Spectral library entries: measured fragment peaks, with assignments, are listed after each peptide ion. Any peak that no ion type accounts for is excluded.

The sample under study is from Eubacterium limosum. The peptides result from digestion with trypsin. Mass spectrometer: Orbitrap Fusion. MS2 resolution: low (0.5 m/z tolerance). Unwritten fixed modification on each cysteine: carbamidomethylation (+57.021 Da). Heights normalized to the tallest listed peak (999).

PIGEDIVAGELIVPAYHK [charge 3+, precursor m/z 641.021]
<peaks>
547.9 : 405 b_11++
604.4 : 279 b_12++
615.3 : 999 y_5
616.3 : 315 y_5 13C
625.3 : 96 b_6
714.4 : 542 y_6
715.4 : 247 y_6 13C
724.4 : 110 b_7
795.4 : 77 b_8
827.4 : 479 y_7
828.4 : 151 y_7 13C
856.1 : 809 y_16++
888.1 : 111 b_17++
940.4 : 86 y_8
981.4 : 392 b_10
982.4 : 196 b_10 13C
1094.5 : 316 b_11
1095.6 : 191 b_11 13C
1207.7 : 134 b_12
</peaks>
Probability: 99%